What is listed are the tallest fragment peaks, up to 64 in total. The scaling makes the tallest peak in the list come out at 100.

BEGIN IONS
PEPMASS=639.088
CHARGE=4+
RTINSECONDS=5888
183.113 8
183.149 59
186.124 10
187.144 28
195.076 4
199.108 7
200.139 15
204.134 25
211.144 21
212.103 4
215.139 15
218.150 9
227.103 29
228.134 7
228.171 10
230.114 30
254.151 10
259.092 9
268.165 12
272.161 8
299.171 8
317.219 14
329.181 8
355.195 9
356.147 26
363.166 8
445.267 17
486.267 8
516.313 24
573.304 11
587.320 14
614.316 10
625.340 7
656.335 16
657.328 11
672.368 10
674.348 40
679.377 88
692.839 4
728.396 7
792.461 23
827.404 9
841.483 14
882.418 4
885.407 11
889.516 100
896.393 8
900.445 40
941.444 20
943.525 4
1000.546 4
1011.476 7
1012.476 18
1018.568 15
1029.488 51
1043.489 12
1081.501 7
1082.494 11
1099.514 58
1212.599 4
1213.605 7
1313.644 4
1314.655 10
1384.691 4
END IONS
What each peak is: y2 = 204.134, y3 = 317.219, y5 = 625.340, y7 = 827.404, y8 = 941.444, y9 = 1012.476, y10 = 1099.514, y11 = 1212.599, y12 = 1313.644, y12^2 = 657.328, y13 = 1384.691, y13^2 = 692.839, b2 = 228.171, b7 = 728.396, b8 = 841.483, y2-H2O = 186.124, y10-H2O = 1081.501, y10-NH3 = 1082.494, b2-NH3 = 211.144, b3-NH3 = 268.165, int. VAT-H2O = 254.151, int. VAT = 272.161, int. QVA = 299.171, int. TQV = 329.181
Proposed sequence: KVGGKEEITQVATISANSDH[Carbamidomethyl]NIGK - more likely than not
Observed mass: 2552.323 Da

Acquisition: Sample conditions: organism: Helicobacter pylori. Protease for the digest: trypsin.